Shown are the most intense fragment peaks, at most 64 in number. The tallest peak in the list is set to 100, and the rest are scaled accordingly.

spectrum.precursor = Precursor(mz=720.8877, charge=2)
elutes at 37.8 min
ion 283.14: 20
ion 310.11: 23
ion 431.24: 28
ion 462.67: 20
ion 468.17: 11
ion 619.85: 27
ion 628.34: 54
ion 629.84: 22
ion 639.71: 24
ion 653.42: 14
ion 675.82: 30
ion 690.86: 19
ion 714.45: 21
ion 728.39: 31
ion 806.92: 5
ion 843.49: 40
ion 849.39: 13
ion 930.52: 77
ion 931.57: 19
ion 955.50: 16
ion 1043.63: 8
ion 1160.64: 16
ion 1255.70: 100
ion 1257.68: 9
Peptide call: ANPDLSEDVVLIR 0.99
Elemental formula: C62H105N17O22; Matched intensity: 52%; Backbone bonds with an ion: 5 of 12; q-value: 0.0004; Protein match: AAA+ ATPase domain-containing protein (CHLRE_14g627576v5, A0A2K3CYE9); Residues: 1703-1715; Organism: Chlamydomonas reinhardtii; Precursor neutral mass: 1439.761 Da; Stretches of unproven order: A1-N2, D4-L5, D8-R13
Marked peaks: 283.14 -> b3 | 619.85 -> y11-17^2 | 628.34 -> y11^2 | 714.45 -> y6 | 843.49 -> y7 | 930.52 -> y8 | 1255.70 -> y11

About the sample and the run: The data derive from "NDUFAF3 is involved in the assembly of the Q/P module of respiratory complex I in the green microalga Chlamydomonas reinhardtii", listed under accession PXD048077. The biological source of the sample is Chlamydomonas reinhardtii. The study asks how mitochondrial complex I, including the ferredoxin bridge and carbonic anhydrase domain, is assembled in Chlamydomonas reinhardtii, focusing on the assembly factor NDUFAF3. Mitochondria from a strain with C-terminally 3xFLAG-tagged NDUFAF3 were used for anti-FLAG immunoprecipitations, compared with wild-type mitochondria. Protein G immunoprecipitations with or without TYKY antibodies were also run, and interacting proteins were identified by mass spectrometry. Experimental condition: material: purified mitochondria; extract: immunoprecipitation eluate. The digesting enzyme was trypsin. For these measurements the instrument was Q Exactive.